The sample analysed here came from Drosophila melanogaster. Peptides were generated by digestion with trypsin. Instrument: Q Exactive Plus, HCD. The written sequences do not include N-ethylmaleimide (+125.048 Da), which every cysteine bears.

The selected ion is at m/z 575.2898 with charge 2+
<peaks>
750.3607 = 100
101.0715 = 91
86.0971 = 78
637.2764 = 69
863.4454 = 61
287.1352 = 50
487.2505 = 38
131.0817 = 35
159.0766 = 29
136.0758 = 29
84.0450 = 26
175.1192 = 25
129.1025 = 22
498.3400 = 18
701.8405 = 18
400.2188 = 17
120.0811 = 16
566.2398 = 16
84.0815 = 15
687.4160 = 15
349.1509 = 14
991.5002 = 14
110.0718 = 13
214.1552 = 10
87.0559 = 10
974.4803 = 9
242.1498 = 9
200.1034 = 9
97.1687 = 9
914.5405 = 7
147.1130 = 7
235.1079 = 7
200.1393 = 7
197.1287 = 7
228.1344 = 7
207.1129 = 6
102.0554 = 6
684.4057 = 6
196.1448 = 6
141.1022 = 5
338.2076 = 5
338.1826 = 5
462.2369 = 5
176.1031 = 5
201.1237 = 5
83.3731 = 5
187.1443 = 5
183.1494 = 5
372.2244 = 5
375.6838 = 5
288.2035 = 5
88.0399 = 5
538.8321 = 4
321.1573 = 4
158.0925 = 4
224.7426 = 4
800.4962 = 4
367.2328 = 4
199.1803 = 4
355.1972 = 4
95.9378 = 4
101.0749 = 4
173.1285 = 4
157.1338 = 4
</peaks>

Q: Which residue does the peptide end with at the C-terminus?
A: R, that is, arginine.

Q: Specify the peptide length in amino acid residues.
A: Number of residues: 9.

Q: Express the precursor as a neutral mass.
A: (m/z − 1.00728) × 2 = 1148.565 Da.

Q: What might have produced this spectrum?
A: SAQILACYR
Confidence in the match: 0.99

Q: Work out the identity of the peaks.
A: y1 175.12, y2 338.18, y3 566.24, y4 637.28, y5 750.36, y5^2 375.68, y6 863.45, y7 991.50, b2 159.08, b3 287.14, b4 400.22, y1-NH3 158.09, y2-NH3 321.16, y7-NH3 974.48, a2 131.08, a4 372.22, AQ internal 200.10, QI-CO internal 214.16, QI internal 242.15, imm Q-NH3 84.05, imm L/I 86.10, imm Q 101.07, imm Y 136.08